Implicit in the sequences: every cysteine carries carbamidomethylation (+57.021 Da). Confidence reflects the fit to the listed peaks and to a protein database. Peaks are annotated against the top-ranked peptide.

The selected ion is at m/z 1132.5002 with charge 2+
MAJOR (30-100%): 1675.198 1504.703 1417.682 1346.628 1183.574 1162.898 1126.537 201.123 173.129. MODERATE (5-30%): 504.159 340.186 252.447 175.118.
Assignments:
m/z 175.118: y1+ +R
m/z 1126.537: y12+
m/z 1183.574: y13+ +G
m/z 1346.628: y14+ +Y
m/z 1417.682: y15+ +A
m/z 1504.703: y16+ +S
m/z 201.123: b2+ +TV
m/z 173.129: a2+
Possible identities:
- TVVDDDDSAYGGGGFSSASTSLR (0.90)
Monoisotopic mass: 2262.9877 Da
Explained intensity: 76%
Cleavages seen: 7 of 22
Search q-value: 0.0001
Source protein: Malonyl-[acyl-carrier protein] O-methyltransferase 1 (MMYC01_204543, A0A175VW97)
Protein positions: 31-53
Order taken from the database: T1-V2, V3-D7, G12-L22

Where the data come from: Origin (species): Madurella mycetomatis. Conditions of this sample: strain: MM55; material: mycelia; treatment: iron limitation; time: 7 days; medium: iron-deplete yeast nitrogen base with glucose and glutamine, pH 6.5; extract: SDS lysate, FASP tryptic digest. The proteins underwent trypsin digestion. Instrument used: Q Exactive. Fragmentation used: HCD.